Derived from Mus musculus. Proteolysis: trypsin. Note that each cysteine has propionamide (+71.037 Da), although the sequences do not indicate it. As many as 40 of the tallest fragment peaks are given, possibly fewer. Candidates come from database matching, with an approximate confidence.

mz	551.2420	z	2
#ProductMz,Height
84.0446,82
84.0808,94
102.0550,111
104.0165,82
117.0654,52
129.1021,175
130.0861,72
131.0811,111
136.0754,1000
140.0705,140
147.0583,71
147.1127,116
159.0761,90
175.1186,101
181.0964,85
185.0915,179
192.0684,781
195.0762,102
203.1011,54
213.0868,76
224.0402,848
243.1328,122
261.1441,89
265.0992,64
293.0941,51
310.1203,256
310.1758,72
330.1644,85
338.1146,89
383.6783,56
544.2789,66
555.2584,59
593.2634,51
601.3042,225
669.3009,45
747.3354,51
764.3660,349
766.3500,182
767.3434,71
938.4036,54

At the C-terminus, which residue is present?
R, arginine.

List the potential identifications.
YCYGPQGSR
P(correct): 0.99
Could also be: n/a

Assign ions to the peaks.
m/z 136.0754: Imm-Y
m/z 764.3660: y(7)
m/z 310.1203: a(2)
m/z 601.3042: y(6)
m/z 175.1186: y(1)
m/z 338.1146: b(2)
m/z 84.0446: Imm-Q-NH3
m/z 544.2789: y(5)
m/z 938.4036: y(8)
m/z 747.3354: y(7)-NH3

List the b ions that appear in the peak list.
b2.

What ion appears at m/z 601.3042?
For m/z 601.3042, the assignment is y(6): the last 6 residues (GPQGSR), charge 1+.